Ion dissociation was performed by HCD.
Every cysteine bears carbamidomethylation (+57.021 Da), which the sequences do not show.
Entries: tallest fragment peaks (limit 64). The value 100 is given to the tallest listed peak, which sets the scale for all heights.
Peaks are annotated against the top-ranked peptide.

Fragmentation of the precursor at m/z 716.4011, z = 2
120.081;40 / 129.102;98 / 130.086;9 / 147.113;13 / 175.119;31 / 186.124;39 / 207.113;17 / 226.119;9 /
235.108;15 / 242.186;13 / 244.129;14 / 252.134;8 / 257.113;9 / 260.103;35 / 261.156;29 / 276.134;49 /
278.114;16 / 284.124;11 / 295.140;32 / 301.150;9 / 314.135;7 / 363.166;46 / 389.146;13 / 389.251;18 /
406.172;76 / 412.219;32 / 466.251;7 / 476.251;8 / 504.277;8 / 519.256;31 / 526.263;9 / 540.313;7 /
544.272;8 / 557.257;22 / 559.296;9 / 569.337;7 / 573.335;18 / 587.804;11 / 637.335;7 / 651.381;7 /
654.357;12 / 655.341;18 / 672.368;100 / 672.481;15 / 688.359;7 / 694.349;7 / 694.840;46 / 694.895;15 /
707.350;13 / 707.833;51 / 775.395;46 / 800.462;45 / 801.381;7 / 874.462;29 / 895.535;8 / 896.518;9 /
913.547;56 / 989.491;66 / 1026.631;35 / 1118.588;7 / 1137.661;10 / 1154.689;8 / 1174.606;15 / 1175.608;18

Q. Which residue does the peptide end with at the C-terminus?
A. Lysine, written K.

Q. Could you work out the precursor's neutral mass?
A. Using (m/z − 1.00728) × 2, the mass is 1430.788 Da.

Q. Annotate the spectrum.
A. 147.113 (y(1)); 261.156 (y(2)); 389.251 (y(3)); 504.277 (y(4)); 672.368 (y(6)); 800.462 (y(7)); 913.547 (y(8)); 1026.631 (y(9)); 1154.689 (y(10)); 651.381 (y(11)++); 278.114 (b(2)); 406.172 (b(3)); 519.256 (b(4)); 129.102 (y(1)-H2O); 130.086 (y(1)-NH3); 244.129 (y(2)-NH3); 654.357 (y(6)-H2O); 655.341 (y(6)-NH3); 895.535 (y(8)-H2O); 896.518 (y(8)-NH3); 1137.661 (y(10)-NH3); 569.337 (y(10)-NH3++); 260.103 (b(2)-H2O); 389.146 (b(3)-NH3); 242.186 (internal-LK); 276.134 (internal-FQ); 284.124 (internal-PAD); 412.219 (internal-KPAD); 526.263 (internal-PADKN); 120.081 (immonium F)

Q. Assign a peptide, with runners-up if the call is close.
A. (+43.01)-SFQILKPADKNK (prob. 0.99)

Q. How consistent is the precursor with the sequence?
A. The mass error is -0.4 ppm, as the calculated m/z is 716.4014.

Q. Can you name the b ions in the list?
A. b2, b3 and b4.

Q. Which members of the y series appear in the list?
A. y1, y2, y3, y4, y6, y7, y8, y9, y10 and y11.

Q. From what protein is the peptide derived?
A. Serine/threonine-protein phosphatase PP1-alpha catalytic subunit (PPP1CA, P62136), residues 292 to 303.